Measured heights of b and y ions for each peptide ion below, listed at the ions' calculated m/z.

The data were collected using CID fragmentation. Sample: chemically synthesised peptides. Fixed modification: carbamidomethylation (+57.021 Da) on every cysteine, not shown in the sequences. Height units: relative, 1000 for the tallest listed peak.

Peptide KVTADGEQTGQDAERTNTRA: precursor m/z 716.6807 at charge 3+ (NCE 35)
x: 228.171; y: 19; ion: b2 / x: 246.156; y: 2; ion: y2 / x: 258.145; y: 2; ion: b5^2 / x: 329.218; y: 10; ion: b3 / x: 347.204; y: 5; ion: y3 / x: 351.177; y: 4; ion: b7^2 /
x: 359.701; y: 27; ion: y6^2 / x: 400.255; y: 13; ion: b4 / x: 415.206; y: 7; ion: b8^2 / x: 424.223; y: 23; ion: y7^2 / x: 459.741; y: 171; ion: y8^2 / x: 461.247; y: 9; ion: y4 /
x: 494.241; y: 4; ion: b10^2 / x: 515.282; y: 75; ion: b5 / x: 517.255; y: 13; ion: y9^2 / x: 558.270; y: 1; ion: b11^2 / x: 562.294; y: 20; ion: y5 / x: 572.304; y: 15; ion: b6 /
x: 581.284; y: 10; ion: y10^2 / x: 609.795; y: 43; ion: y11^2 / x: 615.784; y: 86; ion: b12^2 / x: 651.302; y: 7; ion: b13^2 / x: 660.319; y: 71; ion: y12^2 / x: 701.346; y: 49; ion: b7 /
x: 715.823; y: 2; ion: b14^2 / x: 718.395; y: 3; ion: y6 / x: 724.348; y: 54; ion: y13^2 / x: 788.869; y: 51; ion: y14^2 / x: 817.380; y: 1000; ion: y15^2 / x: 829.405; y: 15; ion: b8 /
x: 847.438; y: 3; ion: y7 / x: 874.893; y: 372; ion: y16^2 / x: 901.419; y: 41; ion: b17^2 / x: 910.412; y: 197; ion: y17^2 / x: 918.475; y: 85; ion: y8 / x: 930.453; y: 20; ion: b9 /
x: 951.943; y: 174; ion: b18^2 / x: 960.936; y: 930; ion: y18^2 / x: 987.474; y: 10; ion: b10 / x: 1010.470; y: 727; ion: y19^2 / x: 1029.994; y: 6; ion: b19^2 / x: 1033.502; y: 3; ion: y9 /
x: 1115.533; y: 4; ion: b11 / x: 1161.561; y: 1; ion: y10 / x: 1218.582; y: 1; ion: y11 / x: 1230.560; y: 42; ion: b12 / x: 1301.597; y: 1; ion: b13 / x: 1319.630; y: 1; ion: y12 /
x: 1430.639; y: 6; ion: b14 / x: 1576.731; y: 1; ion: y14 / x: 1633.752; y: 1; ion: y15

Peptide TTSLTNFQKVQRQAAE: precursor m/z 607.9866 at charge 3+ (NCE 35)
x: 203.103; y: 55; ion: b2 / x: 219.098; y: 11; ion: y2 / x: 290.135; y: 14; ion: y3 / x: 401.214; y: 13; ion: y7^2 / x: 403.219; y: 36; ion: b4 / x: 418.193; y: 9; ion: y4 /
x: 465.262; y: 45; ion: y8^2 / x: 504.266; y: 24; ion: b5 / x: 511.269; y: 18; ion: b9^2 / x: 529.291; y: 90; ion: y9^2 / x: 560.803; y: 21; ion: b10^2 / x: 574.294; y: 84; ion: y5 /
x: 618.309; y: 6; ion: b6 / x: 624.833; y: 16; ion: b11^2 / x: 659.847; y: 101; ion: y11^2 / x: 702.353; y: 117; ion: y6 / x: 702.883; y: 117; ion: b12^2 / x: 710.371; y: 1000; ion: y12^2 /
x: 765.378; y: 13; ion: b7 / x: 766.913; y: 275; ion: y13^2 / x: 801.421; y: 200; ion: y7 / x: 802.431; y: 187; ion: b14^2 / x: 810.429; y: 866; ion: y14^2 / x: 837.950; y: 384; ion: b15^2 /
x: 860.952; y: 52; ion: y15^2 / x: 893.436; y: 9; ion: b8 / x: 929.516; y: 18; ion: y8 / x: 1021.531; y: 4; ion: b9 / x: 1057.575; y: 2; ion: y9 / x: 1120.600; y: 1; ion: b10 /
x: 1318.686; y: 1; ion: y11

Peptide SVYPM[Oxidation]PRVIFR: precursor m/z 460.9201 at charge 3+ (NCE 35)
x: 175.119; y: 2; ion: y1 / x: 187.108; y: 59; ion: b2 / x: 218.139; y: 1; ion: y3^2 / x: 322.187; y: 1; ion: y2 / x: 350.171; y: 32; ion: b3 / x: 394.250; y: 2; ion: y6^2 /
x: 424.210; y: 1; ion: b7^2 / x: 435.271; y: 4; ion: y3 / x: 447.224; y: 2; ion: b4 / x: 467.768; y: 2; ion: y7^2 / x: 473.744; y: 1; ion: b8^2 / x: 516.295; y: 282; ion: y8^2 /
x: 530.286; y: 1; ion: b9^2 / x: 534.340; y: 1; ion: y4 / x: 594.259; y: 1; ion: b5 / x: 597.826; y: 1000; ion: y9^2 / x: 603.821; y: 1; ion: b10^2 / x: 647.360; y: 2; ion: y10^2 /
x: 690.441; y: 1; ion: y5 / x: 691.312; y: 1; ion: b6 / x: 787.494; y: 1; ion: y6 / x: 847.413; y: 1; ion: b7 / x: 1206.634; y: 1; ion: b10

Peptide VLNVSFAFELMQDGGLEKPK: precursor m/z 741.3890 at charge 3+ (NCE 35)
x: 213.160; y: 23; ion: b2 / x: 244.166; y: 4; ion: y2 / x: 251.155; y: 1; ion: y4^2 / x: 327.203; y: 99; ion: b3 / x: 336.208; y: 2; ion: y6^2 / x: 364.719; y: 14; ion: y7^2 /
x: 372.261; y: 6; ion: y3 / x: 422.232; y: 2; ion: y8^2 / x: 426.271; y: 70; ion: b4 / x: 486.261; y: 5; ion: y9^2 / x: 501.303; y: 3; ion: y4 / x: 513.303; y: 27; ion: b5 /
x: 551.782; y: 6; ion: y10^2 / x: 608.324; y: 11; ion: y11^2 / x: 614.387; y: 6; ion: y5 / x: 671.409; y: 25; ion: y6 / x: 672.845; y: 12; ion: y12^2 / x: 728.430; y: 15; ion: y7 /
x: 731.409; y: 25; ion: b7 / x: 781.898; y: 93; ion: y14^2 / x: 843.457; y: 7; ion: y8 / x: 855.432; y: 279; ion: y15^2 / x: 878.477; y: 8; ion: b8 / x: 898.948; y: 1000; ion: y16^2 /
x: 971.516; y: 16; ion: y9 / x: 1007.520; y: 23; ion: b9 / x: 1038.527; y: 6; ion: b19^2 / x: 1062.046; y: 151; ion: y19^2 / x: 1102.556; y: 4; ion: y10 / x: 1120.604; y: 5; ion: b10 /
x: 1215.640; y: 2; ion: y11 / x: 1251.644; y: 1; ion: b11 / x: 1494.730; y: 1; ion: b13 / x: 1562.788; y: 1; ion: y14

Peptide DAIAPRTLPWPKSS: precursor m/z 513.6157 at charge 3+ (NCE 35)
x: 161.092; y: 1; ion: y3^2 / x: 187.071; y: 88; ion: b2 / x: 193.082; y: 1; ion: y2 / x: 209.618; y: 3; ion: y4^2 / x: 300.155; y: 148; ion: b3 / x: 312.677; y: 8; ion: b6^2 /
x: 321.177; y: 2; ion: y3 / x: 351.184; y: 234; ion: y6^2 / x: 363.201; y: 8; ion: b7^2 / x: 371.193; y: 74; ion: b4 / x: 418.230; y: 58; ion: y4 / x: 419.743; y: 165; ion: b8^2 /
x: 468.245; y: 32; ion: b5 / x: 468.269; y: 32; ion: b9^2 / x: 536.301; y: 2; ion: y9^2 / x: 561.309; y: 29; ion: b10^2 / x: 584.827; y: 294; ion: y10^2 / x: 604.309; y: 22; ion: y5 /
x: 620.346; y: 701; ion: y11^2 / x: 624.346; y: 6; ion: b6 / x: 673.883; y: 3; ion: b12^2 / x: 676.888; y: 1000; ion: y12^2 / x: 701.362; y: 215; ion: y6 / x: 712.406; y: 4; ion: y13^2 /
x: 717.399; y: 23; ion: b13^2 / x: 725.394; y: 39; ion: b7 / x: 814.446; y: 1; ion: y7 / x: 838.478; y: 70; ion: b8 / x: 935.531; y: 2; ion: b9 / x: 1071.595; y: 1; ion: y9 /
x: 1121.610; y: 1; ion: b10 / x: 1168.647; y: 1; ion: y10

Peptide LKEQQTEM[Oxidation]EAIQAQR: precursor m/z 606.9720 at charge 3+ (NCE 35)
x: 175.119; y: 19; ion: y1 / x: 242.186; y: 92; ion: b2 / x: 250.147; y: 1; ion: b4^2 / x: 251.640; y: 28; ion: y4^2 / x: 303.178; y: 133; ion: y2 / x: 308.182; y: 50; ion: y5^2 /
x: 314.177; y: 4; ion: b5^2 / x: 343.701; y: 16; ion: y6^2 / x: 364.701; y: 4; ion: b6^2 / x: 371.229; y: 25; ion: b3 / x: 374.215; y: 394; ion: y3 / x: 408.222; y: 10; ion: y7^2 /
x: 429.222; y: 20; ion: b7^2 / x: 481.740; y: 159; ion: y8^2 / x: 499.287; y: 66; ion: b4 / x: 502.273; y: 1000; ion: y4 / x: 546.261; y: 96; ion: y9^2 / x: 567.261; y: 219; ion: b9^2 /
x: 596.785; y: 176; ion: y10^2 / x: 615.357; y: 653; ion: y5 / x: 627.346; y: 142; ion: b5 / x: 659.321; y: 403; ion: b11^2 / x: 660.814; y: 129; ion: y11^2 / x: 686.394; y: 222; ion: y6 /
x: 723.351; y: 376; ion: b12^2 / x: 724.844; y: 68; ion: y12^2 / x: 728.394; y: 77; ion: b6 / x: 758.869; y: 188; ion: b13^2 / x: 789.365; y: 138; ion: y13^2 / x: 815.437; y: 165; ion: y7 /
x: 822.898; y: 188; ion: b14^2 / x: 853.412; y: 27; ion: y14^2 / x: 857.436; y: 164; ion: b7 / x: 962.472; y: 51; ion: y8 / x: 1004.472; y: 33; ion: b8 / x: 1091.515; y: 12; ion: y9 /
x: 1133.514; y: 24; ion: b9 / x: 1192.563; y: 2; ion: y10 / x: 1204.551; y: 70; ion: b10 / x: 1317.635; y: 32; ion: b11 / x: 1320.621; y: 1; ion: y11

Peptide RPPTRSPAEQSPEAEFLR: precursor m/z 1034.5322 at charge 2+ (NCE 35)
x: 351.214; y: 17; ion: b3 / x: 435.271; y: 289; ion: y3 / x: 452.262; y: 89; ion: b4 / x: 496.767; y: 47; ion: b9^2 / x: 564.314; y: 67; ion: y4 / x: 603.293; y: 56; ion: y10^2 /
x: 604.313; y: 21; ion: b11^2 / x: 608.363; y: 276; ion: b5 / x: 635.351; y: 1000; ion: y5 / x: 652.839; y: 34; ion: b12^2 / x: 687.338; y: 31; ion: y12^2 / x: 695.395; y: 42; ion: b6 /
x: 717.360; y: 161; ion: b13^2 / x: 730.854; y: 10; ion: y13^2 / x: 764.394; y: 51; ion: y6 / x: 792.448; y: 72; ion: b7 / x: 808.905; y: 148; ion: y14^2 / x: 817.400; y: 226; ion: b15^2 /
x: 859.429; y: 51; ion: y15^2 / x: 861.446; y: 423; ion: y7 / x: 863.485; y: 240; ion: b8 / x: 890.934; y: 140; ion: b16^2 / x: 907.955; y: 466; ion: y16^2 / x: 948.479; y: 834; ion: y8 /
x: 992.527; y: 752; ion: b9 / x: 1076.537; y: 735; ion: y9 / x: 1120.586; y: 115; ion: b10 / x: 1205.580; y: 58; ion: y10 / x: 1207.618; y: 49; ion: b11 / x: 1276.617; y: 106; ion: y11 /
x: 1304.671; y: 136; ion: b12 / x: 1373.670; y: 316; ion: y12 / x: 1433.713; y: 502; ion: b13 / x: 1460.702; y: 576; ion: y13 / x: 1504.750; y: 72; ion: b14 / x: 1616.803; y: 158; ion: y14 /
x: 1633.793; y: 250; ion: b15 / x: 1780.861; y: 7; ion: b16 / x: 1814.903; y: 282; ion: y16 / x: 1893.945; y: 106; ion: b17 / x: 1911.956; y: 71; ion: y17

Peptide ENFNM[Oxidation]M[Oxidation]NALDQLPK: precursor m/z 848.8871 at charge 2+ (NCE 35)
x: 244.093; y: 272; ion: b2 / x: 244.166; y: 272; ion: y2 / x: 357.250; y: 354; ion: y3 / x: 391.161; y: 42; ion: b3 / x: 485.308; y: 304; ion: y4 / x: 505.204; y: 43; ion: b4 /
x: 523.271; y: 37; ion: y9^2 / x: 596.789; y: 119; ion: y10^2 / x: 600.335; y: 962; ion: y5 / x: 652.240; y: 76; ion: b5 / x: 653.810; y: 609; ion: y11^2 / x: 713.419; y: 489; ion: y6 /
x: 727.344; y: 1000; ion: y12^2 / x: 784.366; y: 513; ion: y13^2 / x: 784.456; y: 513; ion: y7 / x: 799.275; y: 208; ion: b6 / x: 898.499; y: 391; ion: y8 / x: 913.318; y: 60; ion: b7 /
x: 984.355; y: 52; ion: b8 / x: 1045.535; y: 439; ion: y9 / x: 1097.439; y: 129; ion: b9 / x: 1192.570; y: 274; ion: y10 / x: 1212.466; y: 201; ion: b10 / x: 1306.613; y: 270; ion: y11 /
x: 1340.525; y: 114; ion: b11 / x: 1453.609; y: 492; ion: b12 / x: 1453.681; y: 492; ion: y12 / x: 1550.661; y: 24; ion: b13 / x: 1567.724; y: 4; ion: y13

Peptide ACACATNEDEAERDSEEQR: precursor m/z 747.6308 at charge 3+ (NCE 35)
x: 232.075; y: 66; ion: b2 / x: 281.135; y: 5; ion: y4^2 / x: 303.112; y: 76; ion: b3 / x: 303.178; y: 76; ion: y2 / x: 324.651; y: 1; ion: y5^2 / x: 382.164; y: 1; ion: y6^2 /
x: 432.220; y: 14; ion: y3 / x: 460.215; y: 24; ion: y7^2 / x: 463.143; y: 41; ion: b4 / x: 524.736; y: 15; ion: y8^2 / x: 534.180; y: 42; ion: b5 / x: 560.255; y: 40; ion: y9^2 /
x: 561.263; y: 16; ion: y4 / x: 624.776; y: 85; ion: y10^2 / x: 635.228; y: 20; ion: b6 / x: 648.295; y: 31; ion: y5 / x: 682.290; y: 60; ion: y11^2 / x: 739.785; y: 13; ion: b13^2 /
x: 749.271; y: 1; ion: b7 / x: 763.322; y: 12; ion: y6 / x: 797.299; y: 14; ion: b14^2 / x: 803.832; y: 222; ion: y13^2 / x: 854.356; y: 564; ion: y14^2 / x: 878.313; y: 7; ion: b8 /
x: 889.875; y: 636; ion: y15^2 / x: 905.336; y: 5; ion: b16^2 / x: 919.423; y: 5; ion: y7 / x: 969.857; y: 1000; ion: b17^2 / x: 969.890; y: 1000; ion: y16^2 / x: 993.340; y: 9; ion: b9 /
x: 1033.887; y: 4; ion: b18^2 / x: 1048.465; y: 1; ion: y8 / x: 1085.424; y: 5; ion: y18^2 / x: 1119.503; y: 2; ion: y9 / x: 1122.383; y: 6; ion: b10 / x: 1193.420; y: 1; ion: b11 /
x: 1248.545; y: 9; ion: y10 / x: 1322.462; y: 3; ion: b12 / x: 1363.572; y: 3; ion: y11 / x: 1478.563; y: 1; ion: b13 / x: 1593.590; y: 1; ion: b14 / x: 1606.658; y: 1; ion: y13 /
x: 1707.705; y: 1; ion: y14

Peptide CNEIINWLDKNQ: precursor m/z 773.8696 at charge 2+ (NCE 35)
x: 261.119; y: 124; ion: y2 / x: 275.081; y: 157; ion: b2 / x: 389.214; y: 226; ion: y3 / x: 402.206; y: 3; ion: y6^2 / x: 404.123; y: 429; ion: b3 / x: 459.227; y: 7; ion: y7^2 /
x: 504.241; y: 520; ion: y4 / x: 517.208; y: 562; ion: b4 / x: 572.311; y: 23; ion: y9^2 / x: 617.325; y: 536; ion: y5 / x: 630.292; y: 583; ion: b5 / x: 636.833; y: 27; ion: y10^2 /
x: 643.814; y: 108; ion: b10^2 / x: 700.835; y: 574; ion: b11^2 / x: 744.334; y: 218; ion: b6 / x: 803.405; y: 338; ion: y6 / x: 917.448; y: 1000; ion: y7 / x: 930.414; y: 302; ion: b7 /
x: 1030.532; y: 609; ion: y8 / x: 1043.498; y: 340; ion: b8 / x: 1143.616; y: 221; ion: y9 / x: 1158.525; y: 337; ion: b9 / x: 1272.658; y: 112; ion: y10 / x: 1286.620; y: 260; ion: b10 /
x: 1400.663; y: 395; ion: b11